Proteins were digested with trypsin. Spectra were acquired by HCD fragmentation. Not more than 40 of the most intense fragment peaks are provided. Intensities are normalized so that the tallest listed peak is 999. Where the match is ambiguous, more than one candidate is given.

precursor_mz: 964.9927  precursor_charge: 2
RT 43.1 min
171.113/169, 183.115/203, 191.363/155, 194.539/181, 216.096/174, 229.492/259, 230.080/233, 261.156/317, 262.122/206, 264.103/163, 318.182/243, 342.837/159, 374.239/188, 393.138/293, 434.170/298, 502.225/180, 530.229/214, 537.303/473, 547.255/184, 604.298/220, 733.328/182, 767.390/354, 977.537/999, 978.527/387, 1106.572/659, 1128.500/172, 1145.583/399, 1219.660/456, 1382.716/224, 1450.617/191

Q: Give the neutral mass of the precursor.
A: Take the m/z, subtract 1.00728, multiply what remains by 2, and you get 1927.971 Da.

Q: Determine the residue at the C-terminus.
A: Lysine, written K.

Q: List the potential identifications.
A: LGFNDYIEPLTEYLNK
P(correct): 99%

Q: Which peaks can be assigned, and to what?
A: 977.537 [y8], 1106.572 [y9], 537.303 [y4], 1219.660 [y10], 767.390 [y6], 261.156 [y2], 434.170 [GFND internal], 393.138 [NDY internal], 318.182 [b3], 1382.716 [y11], 604.298 [PLTEY internal], 530.229 [b5-17], 374.239 [y3], 547.255 [b5], 171.113 [b2]

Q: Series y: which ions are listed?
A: y2, y3, y4, y6, y8, y9, y10 and y11.